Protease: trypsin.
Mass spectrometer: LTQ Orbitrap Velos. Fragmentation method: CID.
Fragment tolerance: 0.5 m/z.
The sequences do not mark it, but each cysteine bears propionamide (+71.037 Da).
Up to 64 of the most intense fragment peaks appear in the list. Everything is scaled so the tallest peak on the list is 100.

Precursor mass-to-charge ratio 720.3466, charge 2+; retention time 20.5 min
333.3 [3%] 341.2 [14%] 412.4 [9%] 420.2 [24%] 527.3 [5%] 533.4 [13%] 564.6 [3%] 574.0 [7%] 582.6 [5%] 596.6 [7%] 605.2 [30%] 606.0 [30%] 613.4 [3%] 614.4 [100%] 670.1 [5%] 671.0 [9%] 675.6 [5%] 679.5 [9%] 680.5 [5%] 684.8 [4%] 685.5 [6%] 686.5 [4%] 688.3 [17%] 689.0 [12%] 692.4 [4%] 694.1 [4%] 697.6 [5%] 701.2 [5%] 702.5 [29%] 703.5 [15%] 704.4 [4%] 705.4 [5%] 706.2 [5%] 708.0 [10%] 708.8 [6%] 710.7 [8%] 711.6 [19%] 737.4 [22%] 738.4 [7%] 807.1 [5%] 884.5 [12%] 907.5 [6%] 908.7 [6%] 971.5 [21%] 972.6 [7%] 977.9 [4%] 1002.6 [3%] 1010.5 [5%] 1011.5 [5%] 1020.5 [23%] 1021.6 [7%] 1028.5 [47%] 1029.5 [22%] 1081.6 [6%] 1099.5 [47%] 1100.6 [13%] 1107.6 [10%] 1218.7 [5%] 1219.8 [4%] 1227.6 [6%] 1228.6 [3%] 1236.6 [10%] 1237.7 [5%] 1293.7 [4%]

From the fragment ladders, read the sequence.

Charge 2+ and m/z 720.3466 put the neutral mass of the precursor at 1438.679 Da.

We read the y series from the C-terminus, starting from water plus a proton (19.018):
y 333.3: +314.3 = a gap that fits K/Q + W (order open)
y 420.2: +86.9 = S
y 533.4: +113.2 = L/I
y 737.4: +204.0 = a gap that fits F + G, or G + M(+15.99) (order open)
y 884.5: +147.1 = a mass that would fit F, or M(+15.99)
y 971.5: +87.0 = S
y 1028.5: +57.0 = G
y 1099.5: +71.0 = A
y 1227.6: +128.1 = K/Q
Subtract the last y ion from the whole peptide (MH+): 212.1 = a gap that fits D + P, or L/I + V (order open)

b ions: N-terminus first, starting mass one proton (1.007):
b 341.2: +340.2 = a gap of unknown composition
b 412.4: +71.2 = A
b 703.5: +291.1 = a gap that fits K/Q + Y (order open)
b 907.5: +204.0 = a gap that fits F + G, or G + M(+15.99) (order open)
b 1020.5: +113.0 = L/I
b 1107.6: +87.1 = S
b 1236.6: +129.0 = E
b 1293.7: +57.1 = G
Going from the last b ion to the whole peptide (MH+ minus water): 128.0 = K/Q

From these steps alone: {212.1}(K/Q)AGS{147.1}{204.0}LSEG(K/Q). Each L may be isoleucine.

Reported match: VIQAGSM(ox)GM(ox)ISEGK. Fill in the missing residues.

The gap of 212.1 is VI, calculated 212.152.
The gap of 147.1 is M(ox), calculated 147.035.
The gap of 204.0 is GM(ox), calculated 204.057.
Calculated mass 1438.680 Da; observed 1438.679 Da.

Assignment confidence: 99%
Labelled peaks: 333.3: y3, 420.2: y4, 533.4: y5, 737.4: y7, 884.5: y8, 971.5: y9, 1028.5: y10, 1099.5: y11, 1227.6: y12, 614.4: y12 2+, 671.0: y13 2+, 341.2: b3, 412.4: b4, 703.5: b7, 907.5: b9, 1020.5: b10, 1107.6: b11, 1236.6: b12, 1293.7: b13, 1010.5: y10-H2O, 1011.5: y10-NH3, 1081.6: y11-H2O, 685.5: b7-H2O, 1002.6: b10-H2O, 1218.7: b12-H2O, 711.6: precursor-H2O 2+, 704.4: b7 M+1, 738.4: y7 M+1, 972.6: y9 M+1, 1021.6: b10 M+1, 1029.5: y10 M+1, 1100.6: y11 M+1, 1219.8: b12-H2O M+1, 1228.6: y12 M+1, 1237.7: b12 M+1